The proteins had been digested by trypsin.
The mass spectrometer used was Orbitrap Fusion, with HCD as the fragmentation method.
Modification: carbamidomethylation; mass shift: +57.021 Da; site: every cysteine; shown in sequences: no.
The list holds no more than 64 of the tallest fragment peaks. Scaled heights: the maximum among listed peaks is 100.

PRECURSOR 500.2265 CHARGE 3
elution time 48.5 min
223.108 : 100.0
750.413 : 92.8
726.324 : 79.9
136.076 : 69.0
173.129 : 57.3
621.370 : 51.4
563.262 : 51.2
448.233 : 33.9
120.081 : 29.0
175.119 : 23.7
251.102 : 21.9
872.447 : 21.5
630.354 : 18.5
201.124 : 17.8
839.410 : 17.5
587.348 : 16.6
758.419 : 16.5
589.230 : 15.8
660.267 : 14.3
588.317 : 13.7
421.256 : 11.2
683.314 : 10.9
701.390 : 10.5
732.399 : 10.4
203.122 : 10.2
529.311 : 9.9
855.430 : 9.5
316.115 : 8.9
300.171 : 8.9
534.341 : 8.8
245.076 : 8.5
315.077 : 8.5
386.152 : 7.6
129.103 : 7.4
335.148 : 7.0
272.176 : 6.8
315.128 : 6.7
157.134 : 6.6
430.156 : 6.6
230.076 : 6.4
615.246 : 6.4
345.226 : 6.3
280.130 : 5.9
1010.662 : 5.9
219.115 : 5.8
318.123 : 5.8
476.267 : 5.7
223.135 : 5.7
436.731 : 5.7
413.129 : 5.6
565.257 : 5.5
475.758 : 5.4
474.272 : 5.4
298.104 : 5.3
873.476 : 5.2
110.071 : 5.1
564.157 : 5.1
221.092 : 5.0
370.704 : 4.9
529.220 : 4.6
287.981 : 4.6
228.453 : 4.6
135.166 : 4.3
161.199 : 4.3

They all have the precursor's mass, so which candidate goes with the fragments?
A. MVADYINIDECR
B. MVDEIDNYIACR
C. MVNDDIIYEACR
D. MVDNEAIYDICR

Choose D, MVDNEAIYDICR.

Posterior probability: 0.99
Assigned peaks:
  175.119 y(1)
  335.148 y(2)
  448.233 y(3)
  563.262 y(4)
  726.324 y(5)
  839.410 y(6)
  589.230 b(5)
  660.267 b(6)
  318.123 y(2)-NH3
  203.122 a(2)
  315.128 int NEA
  430.156 int DNEA
  136.076 Imm-Y